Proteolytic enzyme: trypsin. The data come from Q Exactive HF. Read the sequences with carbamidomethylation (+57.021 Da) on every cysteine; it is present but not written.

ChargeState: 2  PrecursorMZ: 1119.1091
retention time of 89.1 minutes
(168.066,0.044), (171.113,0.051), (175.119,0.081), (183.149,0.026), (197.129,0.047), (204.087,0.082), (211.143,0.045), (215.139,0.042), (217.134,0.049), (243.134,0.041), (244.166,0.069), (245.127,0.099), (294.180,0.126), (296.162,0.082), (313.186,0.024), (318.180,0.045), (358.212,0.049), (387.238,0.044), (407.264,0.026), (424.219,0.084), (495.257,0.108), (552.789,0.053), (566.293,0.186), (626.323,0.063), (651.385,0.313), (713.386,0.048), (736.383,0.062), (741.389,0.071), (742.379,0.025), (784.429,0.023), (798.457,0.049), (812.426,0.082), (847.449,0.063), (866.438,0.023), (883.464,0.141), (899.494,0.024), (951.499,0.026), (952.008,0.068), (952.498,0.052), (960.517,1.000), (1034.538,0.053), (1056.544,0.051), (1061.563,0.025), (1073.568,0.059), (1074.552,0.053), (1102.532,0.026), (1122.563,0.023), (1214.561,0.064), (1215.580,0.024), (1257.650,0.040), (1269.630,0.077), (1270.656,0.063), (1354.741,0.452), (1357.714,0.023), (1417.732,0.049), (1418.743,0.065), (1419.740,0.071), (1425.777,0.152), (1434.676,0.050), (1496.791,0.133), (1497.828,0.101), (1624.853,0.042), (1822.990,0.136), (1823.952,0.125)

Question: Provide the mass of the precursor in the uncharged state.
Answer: It is 2236.204 Da, since (m/z − 1.00728) × 2 gives that value.

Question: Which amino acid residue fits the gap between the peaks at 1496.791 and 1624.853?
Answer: The residue matching the gap of 128.062 is glutamine (Q), residue mass 128.059.

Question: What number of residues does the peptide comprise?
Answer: It has 21 residues.

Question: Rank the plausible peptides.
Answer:
- IGFPPTQAAPALSSTFPFIFK	firm

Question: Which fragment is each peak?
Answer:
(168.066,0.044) n/a, (171.113,0.051) b2, (175.119,0.081) n/a, (183.149,0.026) n/a, (197.129,0.047) n/a, (204.087,0.082) n/a, (211.143,0.045) n/a, (215.139,0.042) n/a, (217.134,0.049) internal-FP-CO, (243.134,0.041) n/a, (244.166,0.069) n/a, (245.127,0.099) internal-FP, (294.180,0.126) y2, (296.162,0.082) n/a, (313.186,0.024) n/a, (318.180,0.045) b3, (358.212,0.049) internal-PFI, (387.238,0.044) n/a, (407.264,0.026) y3, (424.219,0.084) internal-PPTQ, (495.257,0.108) internal-PPTQA, (552.789,0.053) n/a, (566.293,0.186) internal-PPTQAA, (626.323,0.063) n/a, (651.385,0.313) y5, (713.386,0.048) y13^2, (736.383,0.062) n/a, (741.389,0.071) b7, (742.379,0.025) n/a, (784.429,0.023) a8, (798.457,0.049) y6, (812.426,0.082) b8, (847.449,0.063) n/a, (866.438,0.023) b9-NH3, (883.464,0.141) b9, (899.494,0.024) y7, (951.499,0.026) y18-H2O^2, (952.008,0.068) y18-NH3^2, (952.498,0.052) n/a, (960.517,1.000) y18^2, (1034.538,0.053) b11-NH3, (1056.544,0.051) y9-NH3, (1061.563,0.025) n/a, (1073.568,0.059) y9, (1074.552,0.053) n/a, (1102.532,0.026) n/a, (1122.563,0.023) n/a, (1214.561,0.064) n/a, (1215.580,0.024) n/a, (1257.650,0.040) n/a, (1269.630,0.077) n/a, (1270.656,0.063) n/a, (1354.741,0.452) y12, (1357.714,0.023) n/a, (1417.732,0.049) n/a, (1418.743,0.065) n/a, (1419.740,0.071) n/a, (1425.777,0.152) y13, (1434.676,0.050) n/a, (1496.791,0.133) y14, (1497.828,0.101) n/a, (1624.853,0.042) y15, (1822.990,0.136) y17, (1823.952,0.125) n/a